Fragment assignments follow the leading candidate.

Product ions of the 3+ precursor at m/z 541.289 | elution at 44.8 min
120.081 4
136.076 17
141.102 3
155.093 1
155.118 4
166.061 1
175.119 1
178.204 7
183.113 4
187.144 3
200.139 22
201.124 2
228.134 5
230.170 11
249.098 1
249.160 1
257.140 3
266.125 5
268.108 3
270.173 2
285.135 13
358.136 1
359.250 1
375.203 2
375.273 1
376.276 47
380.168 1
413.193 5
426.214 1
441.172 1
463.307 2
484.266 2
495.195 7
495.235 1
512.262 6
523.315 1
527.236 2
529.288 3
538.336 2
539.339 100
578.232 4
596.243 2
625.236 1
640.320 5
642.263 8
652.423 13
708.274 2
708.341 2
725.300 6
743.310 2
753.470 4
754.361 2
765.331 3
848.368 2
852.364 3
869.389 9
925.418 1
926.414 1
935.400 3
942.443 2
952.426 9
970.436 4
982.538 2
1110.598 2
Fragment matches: y1 +K(tmt) 376.28, y2 +Y 539.34, y2^2 270.17, y3 +I 652.42, y4 +T 753.47, y6 +ND 982.54, y7 +Q 1110.60, b2 +NI 228.13, b3 +F 375.20, b4 +H 512.26, b5 +Q 640.32, b6 +N 754.36, b7 +D 869.39, b8 +T 970.44, y1-17 359.25, b4-17 495.24, b7-17 852.36, b8-18 952.43, a2 200.14, a4 484.27, a8 942.44, int(FH-28) 257.14, int(HQ) 266.13, int(FH) 285.14, int(QND) 358.14, int(HQN) 380.17, int(FHQ) 413.19, int(HQND) 495.20, int(FHQN) 527.24, immonium F 120.08, immonium Y 136.08, intact tag 230.17
Best candidate: NIFHQNDTIYK(tmt)
How sure: very strong, 99%
Bonds covered: 9 of 10
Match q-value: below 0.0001
Species: Mus musculus
Measured neutral mass: 1620.845 Da

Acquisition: The sample was sourced from Mus musculus. Study of how liver-specific loss of the biotin ligase Hlcs, which removes all biotin-dependent carboxylation, changes the liver proteome. Livers of 24 h fasted Hlcs floxed mice injected with eGFP (control) or iCre virus were pooled in one TMT 10-plex set and fractionated into 24 fractions. The sample: run type: fraction series; material: liver; genotype: Hlcs floxed; time: 24 h fasted; tmt mix: eGFP-injected control and iCre-injected Hlcs liver knockout; fraction: 16. The protease used was trypsin. Data were collected with HCD fragmentation on Orbitrap Fusion Lumos.